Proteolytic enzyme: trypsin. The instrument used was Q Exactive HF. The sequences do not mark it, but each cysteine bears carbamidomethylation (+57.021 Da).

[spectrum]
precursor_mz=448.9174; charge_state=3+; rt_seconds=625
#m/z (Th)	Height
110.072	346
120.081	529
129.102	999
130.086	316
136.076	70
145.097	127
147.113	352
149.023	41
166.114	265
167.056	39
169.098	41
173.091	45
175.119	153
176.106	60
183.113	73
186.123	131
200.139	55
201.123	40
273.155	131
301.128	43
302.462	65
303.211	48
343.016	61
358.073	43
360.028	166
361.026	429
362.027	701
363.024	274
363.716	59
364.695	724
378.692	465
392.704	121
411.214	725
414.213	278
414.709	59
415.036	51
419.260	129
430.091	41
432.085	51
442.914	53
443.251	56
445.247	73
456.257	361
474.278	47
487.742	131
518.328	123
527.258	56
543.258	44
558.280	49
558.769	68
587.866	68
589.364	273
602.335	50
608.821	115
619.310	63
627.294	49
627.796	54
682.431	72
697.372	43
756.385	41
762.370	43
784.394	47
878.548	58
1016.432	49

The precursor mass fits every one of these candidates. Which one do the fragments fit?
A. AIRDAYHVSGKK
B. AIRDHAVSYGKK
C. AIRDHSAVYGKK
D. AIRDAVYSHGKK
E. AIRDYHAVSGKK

Which one? E, AIRDYHAVSGKK.

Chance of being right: 0.99
Marked peaks: immonium H = 110.072 | y1-H2O = 129.102 | y1-NH3 = 130.086 | immonium Y = 136.076 | y1 = 147.113 | SGK internal = 273.155 | y7^2 = 363.716 | b6^2 = 378.692 | b7^2 = 414.213 | y4 = 419.260 | parent-H2O^3 = 442.914 | parent-H2O^3 iso1 = 443.251 | y8^2 = 445.247 | b4 = 456.257 | y5 = 518.328 | b10-NH3^2 = 527.258 | y6 = 589.364 | b5 = 619.310 | b6 = 756.385